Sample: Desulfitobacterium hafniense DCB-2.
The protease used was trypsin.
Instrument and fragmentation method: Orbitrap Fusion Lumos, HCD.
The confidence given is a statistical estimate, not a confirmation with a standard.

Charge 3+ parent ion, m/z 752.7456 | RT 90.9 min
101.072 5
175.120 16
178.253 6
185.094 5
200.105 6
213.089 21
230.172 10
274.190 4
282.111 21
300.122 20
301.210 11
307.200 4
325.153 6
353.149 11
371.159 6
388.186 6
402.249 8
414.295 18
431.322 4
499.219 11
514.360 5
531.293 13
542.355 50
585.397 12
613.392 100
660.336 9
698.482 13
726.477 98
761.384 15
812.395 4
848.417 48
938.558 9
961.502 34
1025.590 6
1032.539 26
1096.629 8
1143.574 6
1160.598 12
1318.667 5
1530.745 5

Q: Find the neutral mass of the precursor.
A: First m/z − 1.00728, then × 3: 2255.215 Da.

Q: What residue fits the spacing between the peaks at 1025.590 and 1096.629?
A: Gap: 71.039 | Match: alanine (A) | Residue mass: 71.037

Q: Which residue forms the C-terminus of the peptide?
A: Arginine [R].

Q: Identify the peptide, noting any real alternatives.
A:
- (tmt)-ALQALPDSAQALSTEEQVR: 99%

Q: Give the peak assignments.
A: immonium Q (101.072), y1+ (175.120), int. PD-CO (185.094), int. QA (200.105), int. PD (213.089), cleaved tag (230.172), y2+ (274.190), int. PDS-H2O (282.111), int. PDS (300.122), b1+ (301.210), int. PDSA (371.159), y3+ (402.249), b2+ (414.295), int. PDSAQ (499.219), a3+ (514.360), y4+ (531.293), b3+ (542.355), a4+ (585.397), b4+ (613.392), y5+ (660.336), a5+ (698.482), b5+ (726.477), y6+ (761.384), y7+ (848.417), b7+ (938.558), y8+ (961.502), b8+ (1025.590), y9+ (1032.539), b9+ (1096.629), y10-NH3+ (1143.574), y10+ (1160.598), y12+ (1318.667), y14+ (1530.745)